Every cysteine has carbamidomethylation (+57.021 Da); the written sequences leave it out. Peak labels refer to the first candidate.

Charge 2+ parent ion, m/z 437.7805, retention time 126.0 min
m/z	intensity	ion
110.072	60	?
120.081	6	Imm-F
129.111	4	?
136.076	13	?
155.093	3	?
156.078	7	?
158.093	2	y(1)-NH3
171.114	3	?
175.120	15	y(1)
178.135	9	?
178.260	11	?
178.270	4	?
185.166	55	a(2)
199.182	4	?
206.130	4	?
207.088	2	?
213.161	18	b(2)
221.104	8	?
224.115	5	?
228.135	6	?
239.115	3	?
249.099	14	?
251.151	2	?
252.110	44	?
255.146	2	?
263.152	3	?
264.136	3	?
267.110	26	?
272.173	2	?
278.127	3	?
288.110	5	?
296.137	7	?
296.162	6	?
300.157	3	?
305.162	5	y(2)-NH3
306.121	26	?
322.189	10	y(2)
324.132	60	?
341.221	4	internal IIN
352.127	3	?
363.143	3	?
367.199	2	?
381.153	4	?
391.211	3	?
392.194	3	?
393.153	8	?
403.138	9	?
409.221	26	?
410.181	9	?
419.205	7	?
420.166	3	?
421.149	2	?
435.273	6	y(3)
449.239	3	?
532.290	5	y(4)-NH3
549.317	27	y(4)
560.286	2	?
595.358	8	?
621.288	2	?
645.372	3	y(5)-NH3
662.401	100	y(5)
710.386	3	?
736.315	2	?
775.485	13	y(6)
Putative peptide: VIINLFR (99%)
Modifications: none
Molecular formula: C42H71N11O9
Explained intensity: 37%
Cleavages seen: 6 of 6
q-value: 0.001
Organism: Rhizobium etli
Stretches of unproven order: none

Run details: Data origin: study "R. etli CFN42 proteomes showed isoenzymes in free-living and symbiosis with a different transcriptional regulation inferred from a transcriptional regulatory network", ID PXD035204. Taxon: Rhizobium etli CFN 42. Recorded for this sample: strain: CFN42; material: bacteroids from root nodules; setting: symbiosis with Phaseolus vulgaris; time: 18 days post-inoculation. The digesting enzyme was trypsin. The spectra come from LTQ, and fragmentation was by HCD.